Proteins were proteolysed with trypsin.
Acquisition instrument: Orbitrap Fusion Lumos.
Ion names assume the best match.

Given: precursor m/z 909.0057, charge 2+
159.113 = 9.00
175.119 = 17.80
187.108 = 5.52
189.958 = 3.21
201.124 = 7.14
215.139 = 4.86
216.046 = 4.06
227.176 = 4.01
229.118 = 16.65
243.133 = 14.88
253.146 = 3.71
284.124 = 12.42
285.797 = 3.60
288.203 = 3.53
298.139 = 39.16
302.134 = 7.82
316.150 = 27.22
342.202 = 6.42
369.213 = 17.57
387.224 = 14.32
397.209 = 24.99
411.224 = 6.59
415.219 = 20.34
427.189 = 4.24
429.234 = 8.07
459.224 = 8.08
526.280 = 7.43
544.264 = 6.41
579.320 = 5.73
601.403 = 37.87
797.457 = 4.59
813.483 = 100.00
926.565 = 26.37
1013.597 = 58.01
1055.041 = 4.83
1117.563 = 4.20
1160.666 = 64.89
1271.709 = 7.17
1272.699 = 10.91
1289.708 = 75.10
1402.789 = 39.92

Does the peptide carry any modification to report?
No, none.

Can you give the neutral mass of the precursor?
Take the m/z, subtract 1.00728, multiply what remains by 2, and you get 1815.997 Da.

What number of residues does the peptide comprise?
Its length is 16 residues.

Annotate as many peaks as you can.
int(SV-28) (159.113), y1 (175.119), int(SV) (187.108), a2 (201.124), int(IE-28) (215.139), int(LL) (227.176), b2 (229.118), int(IE) (243.133), int(DSV-18) (284.124), y2 (288.203), b3-18 (298.139), int(DSV) (302.134), b3 (316.150), int(VIE) (342.202), a4 (387.224), b4-18 (397.209), b4 (415.219), int(SVIE) (429.234), y5 (601.403), y7 (813.483), y8 (926.565), y9 (1013.597), y10 (1160.666), y11-18 (1271.709), y11 (1289.708), y12 (1402.789)

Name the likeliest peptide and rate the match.
LDSVIEFSIPDSLLIR
Estimated confidence: almost certain
Alternative assignments: none